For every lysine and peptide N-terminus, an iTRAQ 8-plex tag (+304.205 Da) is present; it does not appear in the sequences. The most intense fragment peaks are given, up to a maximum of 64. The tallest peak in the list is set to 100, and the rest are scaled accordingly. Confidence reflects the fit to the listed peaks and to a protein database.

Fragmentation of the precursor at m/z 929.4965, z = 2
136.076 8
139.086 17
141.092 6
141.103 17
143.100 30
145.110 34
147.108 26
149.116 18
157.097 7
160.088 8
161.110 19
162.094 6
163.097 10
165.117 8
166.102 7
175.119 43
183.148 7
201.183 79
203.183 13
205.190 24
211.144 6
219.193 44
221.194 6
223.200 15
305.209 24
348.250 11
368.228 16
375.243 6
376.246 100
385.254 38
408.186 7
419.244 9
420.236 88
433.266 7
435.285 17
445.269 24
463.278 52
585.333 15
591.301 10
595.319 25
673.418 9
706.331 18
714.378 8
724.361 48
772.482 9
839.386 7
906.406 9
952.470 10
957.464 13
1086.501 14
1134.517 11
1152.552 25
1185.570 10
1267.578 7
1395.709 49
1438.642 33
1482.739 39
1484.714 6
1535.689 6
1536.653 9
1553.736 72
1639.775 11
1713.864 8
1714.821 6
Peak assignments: y1 +R = 175.119, y3 +PI = 385.254, y5 +AE = 585.333, y6 +E = 714.378, y8 +NE = 957.464, y9 +E = 1086.501, y10 +V = 1185.570, y12 +PL = 1395.709, y13 +S = 1482.739, b1 +A = 376.246, b2 +S = 463.278, b4 +PL = 673.418, b5 +V = 772.482, y3-17 = 368.228, b2-18 = 445.269, a1 = 348.250, a2 = 435.285, internal PL-28 = 183.148, internal PL = 211.144, whole tag = 305.209
What it could be:
- ASPLVENEEAEPIR [high, 99%]
Modifications: only the fixed ones
Calculated mass: 1856.9787 Da
Precursor mass error: -0.1 ppm
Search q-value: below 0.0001

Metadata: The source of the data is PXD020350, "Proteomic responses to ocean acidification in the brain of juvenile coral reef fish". Sample origin: Acanthochromis polyacanthus. Whole brain proteins from AllPrep flow-through, acetone precipitated, urea lysis, trypsin digestion, Sep-Pak desalting, iTRAQ 8-plex labelling of pooled samples, SCX fractionation into 15 fractions, nanoLC-MS/MS on Q Exactive HF, positive mode, top-10 HCD, three technical replicates. The sample: material: whole brain; time: juvenile, 5 weeks old; extract: protein, tryptic peptides, SCX fractionated; mixed channels: control and elevated CO2 (short-term, long-term, inter-generational) for sensitive and tolerant parental phenotypes. The peptides result from digestion with trypsin. Note that the instrument was Q Exactive HF.